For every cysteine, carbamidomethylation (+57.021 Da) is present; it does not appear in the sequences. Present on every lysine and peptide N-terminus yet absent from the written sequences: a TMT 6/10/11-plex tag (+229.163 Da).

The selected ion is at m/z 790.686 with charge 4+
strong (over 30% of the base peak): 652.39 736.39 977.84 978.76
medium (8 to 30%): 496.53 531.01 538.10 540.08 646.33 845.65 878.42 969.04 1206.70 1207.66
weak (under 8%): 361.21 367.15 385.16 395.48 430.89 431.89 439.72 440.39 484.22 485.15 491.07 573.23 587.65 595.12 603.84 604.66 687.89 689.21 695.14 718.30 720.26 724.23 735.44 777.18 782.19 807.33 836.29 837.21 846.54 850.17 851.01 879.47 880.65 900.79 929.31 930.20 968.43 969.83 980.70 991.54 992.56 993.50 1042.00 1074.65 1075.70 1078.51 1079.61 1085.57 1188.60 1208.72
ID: MPDFSALSQPGTEVPSLVPDEKK [firm]
Formula: C133[13C]12H234N29[15N]3O43S
Explained intensity: 66%
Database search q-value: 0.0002
Organism: Paratrimastix pyriformis
Measured neutral mass: 3158.715 Da
Order not fixed by the main ion series: P2-D3, F4-S5, P10-G11, E13-V14, P15-V18, P19-K23
Marked peaks: 736.39 (y9^2) | 977.84 (y14^2 or y4) | 652.39 (y14^3 or b10^2) | 496.53 (b7^2) | 1206.70 (b9) | 540.08 (b8^2) | 845.65 (b14^2 or y3-17) | 878.42 (b6) | 646.33 (y14-18^3) | 538.10 (y5^2) | 969.04 (y14-18^2 or y14-17^2) | 879.47 (b6+i) | 850.17 (y11^2) | 991.54 (b7) | 900.79 (y12^2) | 1074.65 (y5) | 807.33 (b5) | 1078.51 (b8) | 1075.70 (y5+i) | 573.23 (b3) | 361.21 (b1) | 1079.61 (b8+i)

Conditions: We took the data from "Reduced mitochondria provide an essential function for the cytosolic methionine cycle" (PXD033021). The sample material stems from Paratrimastix pyriformis. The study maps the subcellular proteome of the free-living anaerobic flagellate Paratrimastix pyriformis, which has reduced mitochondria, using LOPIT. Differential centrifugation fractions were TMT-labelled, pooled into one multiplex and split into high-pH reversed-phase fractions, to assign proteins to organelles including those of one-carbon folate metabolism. Conditions of this sample: material: cells; tmt channels: differential centrifugation subcellular fractions (LOPIT). Proteins were subjected to digestion with trypsin. MS2 spectra: CID, acquired on Orbitrap Fusion. Fragment masses are of low resolution, good to about 0.5 m/z.